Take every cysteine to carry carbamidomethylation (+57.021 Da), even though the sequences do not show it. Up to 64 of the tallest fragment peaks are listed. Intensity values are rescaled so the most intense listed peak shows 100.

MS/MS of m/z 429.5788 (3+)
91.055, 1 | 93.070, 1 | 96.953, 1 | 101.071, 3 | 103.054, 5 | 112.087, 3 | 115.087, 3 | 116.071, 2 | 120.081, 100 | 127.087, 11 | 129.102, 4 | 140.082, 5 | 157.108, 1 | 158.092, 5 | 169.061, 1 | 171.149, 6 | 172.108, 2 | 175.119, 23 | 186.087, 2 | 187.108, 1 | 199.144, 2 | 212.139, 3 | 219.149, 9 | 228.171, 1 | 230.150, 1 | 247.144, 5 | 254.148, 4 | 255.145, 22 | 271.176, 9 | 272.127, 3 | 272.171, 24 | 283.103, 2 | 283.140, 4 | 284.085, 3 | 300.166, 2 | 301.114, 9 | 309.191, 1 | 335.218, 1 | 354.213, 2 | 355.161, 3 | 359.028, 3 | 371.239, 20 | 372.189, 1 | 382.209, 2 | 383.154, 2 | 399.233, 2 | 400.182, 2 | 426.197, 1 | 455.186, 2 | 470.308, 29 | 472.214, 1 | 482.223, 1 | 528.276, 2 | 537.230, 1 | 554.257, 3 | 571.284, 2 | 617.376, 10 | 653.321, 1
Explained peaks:
- 175.119: y1+
- 272.171: y2+
- 371.239: y3+
- 470.308: y4+
- 617.376: y5+
- 309.191: y5++
- 271.176: b2+
- 399.233: b3+
- 571.284: b5+
- 157.108: y1-H2O+
- 158.092: y1-NH3+
- 255.145: y2-NH3+
- 354.213: y3-NH3+
- 254.148: b2-NH3+
- 127.087: b2-H2O++
- 382.209: b3-NH3+
- 554.257: b5-NH3+
- 653.321: b6-NH3+
- 171.149: int(VV-CO)
- 186.087: int(QG)
- 199.144: int(VV)
- 219.149: int(VF-CO)
- 247.144: int(VF)
- 300.166: int(K(+43.01)Q)
- 301.114: int(QGD)
- 400.182: int(QGDV)
- 472.214: int(K(+43.01)QGD)
- 101.071: imm. Q
- 112.087: imm. R-NH3
- 120.081: imm. F
Top hit: VK(+43.01)QGDVFVVPR
Assignment confidence: 0.55
Could also be: (+43.01)-VKQGDVFVVPR 0.35
The doubt is over which residue is modified.

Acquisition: Digested with trypsin. The spectra were recorded with HCD fragmentation.